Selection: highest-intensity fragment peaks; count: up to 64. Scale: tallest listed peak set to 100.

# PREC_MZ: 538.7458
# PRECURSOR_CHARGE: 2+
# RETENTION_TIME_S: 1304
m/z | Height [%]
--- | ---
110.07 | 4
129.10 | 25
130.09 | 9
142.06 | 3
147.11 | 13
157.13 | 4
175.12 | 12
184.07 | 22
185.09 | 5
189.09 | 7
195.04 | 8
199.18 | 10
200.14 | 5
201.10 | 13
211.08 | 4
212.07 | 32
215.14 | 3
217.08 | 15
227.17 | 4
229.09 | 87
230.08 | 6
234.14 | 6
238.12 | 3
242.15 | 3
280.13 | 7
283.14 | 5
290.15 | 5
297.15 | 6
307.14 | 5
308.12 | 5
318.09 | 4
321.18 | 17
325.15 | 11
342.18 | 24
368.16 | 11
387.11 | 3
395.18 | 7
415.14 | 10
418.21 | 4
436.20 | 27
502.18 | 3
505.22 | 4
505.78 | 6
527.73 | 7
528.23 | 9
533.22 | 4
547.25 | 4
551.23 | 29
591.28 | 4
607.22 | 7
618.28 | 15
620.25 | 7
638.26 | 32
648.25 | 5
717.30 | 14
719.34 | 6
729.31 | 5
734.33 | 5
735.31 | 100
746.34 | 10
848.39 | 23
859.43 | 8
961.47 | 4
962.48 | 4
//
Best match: NNLPSN(deam)DSSK
Chance of being right: 99%
Formula: C42H69N13O20; Calculated monoisotopic mass: 1075.4782 Da; Error: -1.1 ppm; Share of listed intensity explained: 66%; Backbone bonds with an ion: 8 of 9; Protein match: Nucleolar transcription factor 1 (UBTF, P17480); Protein positions: 36-45; Organism: Homo sapiens; Measured neutral mass: 1075.477 Da; Residues whose order the peaks leave open: none
Peak annotations: 147.11 [y1], 234.14 [y2], 321.18 [y3], 436.20 [y4], 551.23 [y5], 638.26 [y6], 735.31 [y7], 368.16 [y7++], 848.39 [y8], 229.09 [b2], 342.18 [b3], 129.10 [y1-H2O], 130.09 [y1-NH3], 533.22 [y5-H2O], 620.25 [y6-H2O], 717.30 [y7-H2O], 211.08 [b2-H2O], 212.07 [b2-NH3], 325.15 [b3-NH3], 201.10 [a2], 185.09 [PS internal], 318.09 [SN(deam)D internal], 415.14 [PSN(deam)D internal], 502.18 [PSN(deam)DS internal]

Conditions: The sample is from Homo sapiens. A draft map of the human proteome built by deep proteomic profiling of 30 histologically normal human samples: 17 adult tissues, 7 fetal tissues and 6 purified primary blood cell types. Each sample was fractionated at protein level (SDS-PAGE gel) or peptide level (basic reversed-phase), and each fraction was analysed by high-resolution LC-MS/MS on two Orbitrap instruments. Sample details: clinical group: histologically normal; time: adult; material: CD8+ T cells; extract: SDS-PAGE gel protein fractionation; method: gel fractionation, LTQ Orbitrap Elite; fraction: 09. Proteins were digested with trypsin. Which fragmentation method? HCD.